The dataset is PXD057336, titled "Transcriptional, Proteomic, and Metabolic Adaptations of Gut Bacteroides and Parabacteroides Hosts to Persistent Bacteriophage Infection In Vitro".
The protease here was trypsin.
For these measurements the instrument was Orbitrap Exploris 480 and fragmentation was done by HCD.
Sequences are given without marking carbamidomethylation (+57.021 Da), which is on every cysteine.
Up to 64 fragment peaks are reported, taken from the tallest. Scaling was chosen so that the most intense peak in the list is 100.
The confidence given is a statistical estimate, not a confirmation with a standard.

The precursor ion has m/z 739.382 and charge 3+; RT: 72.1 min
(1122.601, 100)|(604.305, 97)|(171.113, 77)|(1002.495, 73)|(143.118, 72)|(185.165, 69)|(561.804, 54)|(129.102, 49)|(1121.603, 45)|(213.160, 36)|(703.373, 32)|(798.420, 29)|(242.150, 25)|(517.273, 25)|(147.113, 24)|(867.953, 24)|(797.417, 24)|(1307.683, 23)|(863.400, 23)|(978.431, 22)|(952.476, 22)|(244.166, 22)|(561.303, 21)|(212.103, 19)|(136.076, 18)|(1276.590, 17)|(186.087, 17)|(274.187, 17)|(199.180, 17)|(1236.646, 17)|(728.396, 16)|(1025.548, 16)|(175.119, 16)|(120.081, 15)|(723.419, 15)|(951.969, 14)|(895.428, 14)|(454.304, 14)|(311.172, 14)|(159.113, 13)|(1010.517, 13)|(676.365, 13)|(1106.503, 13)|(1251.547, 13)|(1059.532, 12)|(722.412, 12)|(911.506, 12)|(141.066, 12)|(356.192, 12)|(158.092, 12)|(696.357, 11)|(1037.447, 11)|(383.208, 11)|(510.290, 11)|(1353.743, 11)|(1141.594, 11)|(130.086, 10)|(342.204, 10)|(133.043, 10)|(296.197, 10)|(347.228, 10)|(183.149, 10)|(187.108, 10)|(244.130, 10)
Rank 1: VLTIIREN[Deamidated]GLGADCVSGGEVR
Conf.: 0.95
Not ruled out: -
Modified residues: deamidation on N8
Explained intensity: 36%
Backbone bonds with an ion: 11 of 20
Protein match: Diaminopimelate decarboxylase (lysA, A0AAQ0LU00)
Position in protein: 56-76
Taxon: Bacteroides intestinalis
Order not fixed by the main ion series: V1-L2, I5-N8, G9-A12, G17-E19
Ion assignments: 175.119 [y1] | 274.187 [y2] | 517.273 [y5] | 604.305 [y6] | 703.373 [y7] | 863.400 [y8] | 978.431 [y9] | 1276.590 [y13] | 895.428 [y17^2] | 951.969 [y18^2] | 1002.495 [y19^2] | 213.160 [b2] | 1353.743 [b13] | 158.092 [y1-NH3] | 296.197 [b3-H2O] | 185.165 [a2] | 242.150 [int(LGA)] | 244.130 [int(VSG)] | 133.043 [imm(C(cam))] | 952.476 [y18^2 13C]